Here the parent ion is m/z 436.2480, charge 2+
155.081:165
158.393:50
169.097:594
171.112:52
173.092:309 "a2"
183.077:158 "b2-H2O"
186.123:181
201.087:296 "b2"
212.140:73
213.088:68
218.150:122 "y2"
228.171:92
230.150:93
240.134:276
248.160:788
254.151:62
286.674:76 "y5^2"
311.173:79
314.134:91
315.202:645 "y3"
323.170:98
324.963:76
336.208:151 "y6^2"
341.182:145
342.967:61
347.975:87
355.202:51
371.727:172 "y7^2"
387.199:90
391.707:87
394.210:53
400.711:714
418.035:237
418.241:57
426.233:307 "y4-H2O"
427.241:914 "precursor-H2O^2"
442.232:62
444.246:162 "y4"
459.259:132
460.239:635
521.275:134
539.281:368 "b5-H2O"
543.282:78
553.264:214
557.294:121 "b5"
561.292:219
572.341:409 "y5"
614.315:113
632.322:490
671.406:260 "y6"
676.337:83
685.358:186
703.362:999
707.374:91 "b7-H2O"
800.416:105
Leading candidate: EAVKEPAK
Estimated probability: 0.99
Other contenders: none in contention
PTMs: none | Formula: C38H66N10O13 | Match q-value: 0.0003 | Precursor neutral mass: 870.481 Da | Residues the ladder does not order: A7-K8

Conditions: Organism: Nicotiana benthamiana. Agroinfiltrated leaves; biotin-labelled proteins enriched on streptavidin beads, or GFP-fusions immunoprecipitated with anti-GFP nanobody beads; on-bead or S-trap trypsin digestion; C18 nanoLC, Q Exactive Plus positive mode, top-10 DDA. Conditions of this sample: material: leaf; treatment: biotin labelling; time: 30 min; extract: streptavidin enrichment of biotinylated proteins. Digest: trypsin. The data were collected using HCD fragmentation.